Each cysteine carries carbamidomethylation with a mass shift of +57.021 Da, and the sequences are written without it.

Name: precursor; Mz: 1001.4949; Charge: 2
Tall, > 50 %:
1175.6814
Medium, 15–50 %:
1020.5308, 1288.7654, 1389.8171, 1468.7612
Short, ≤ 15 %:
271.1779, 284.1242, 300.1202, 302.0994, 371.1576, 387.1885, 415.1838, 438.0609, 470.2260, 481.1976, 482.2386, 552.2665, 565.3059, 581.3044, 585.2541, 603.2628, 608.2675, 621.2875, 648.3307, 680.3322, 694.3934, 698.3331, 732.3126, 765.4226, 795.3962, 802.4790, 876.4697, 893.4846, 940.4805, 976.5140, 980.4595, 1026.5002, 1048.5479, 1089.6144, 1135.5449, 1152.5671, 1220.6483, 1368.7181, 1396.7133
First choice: SPDAVTFM(+15.99)LMQAIVGSYR 0.70; alternatively SPDAVTFMLM(+15.99)QAIVGSYR 0.20
Too few site-determining ions to place the modification firmly.
Measured neutral mass: 2000.975 Da
Fragment ions, taking the likeliest candidate: 482.2386 [y4]; 581.3044 [y5 +V]; 694.3934 [y6 +I]; 765.4226 [y7 +A]; 893.4846 [y8 +Q]; 300.1202 [b3 +SPD]; 371.1576 [b4 +A]; 470.2260 [b5 +V]; 876.4697 [y8-NH3]; 1220.6483 [y11-CH4SO]; 1468.7612 [y13-CH4SO]

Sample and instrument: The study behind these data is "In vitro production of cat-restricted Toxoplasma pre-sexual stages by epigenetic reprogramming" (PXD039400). The study covers Homo sapiens and Toxoplasma gondii RH. The study tests whether the transcription factors AP2XII-1 and AP2XI-2 repress merozoite genes in Toxoplasma tachyzoites. Human fibroblasts were infected with an RH strain in which both factors carry auxin-inducible degrons. The cells were treated with indole-3-acetic acid for 24, 32 or 48 h or mock-treated, and whole-proteome changes were measured in three biological replicates per condition. Recorded for this sample: strain: RH AP2XII-1 mAID / AP2XI-2 mAID; material: infected human foreskin fibroblast cells; genotype: AP2XII-1 and AP2XI-2 conditional double knockdown (auxin-inducible degron); treatment: indole-3-acetic acid (AP2 depletion); time: 48 h; medium: DMEM with 10% fetal bovine serum. Proteolytic enzyme: trypsin. Instrument of acquisition: Q Exactive HF.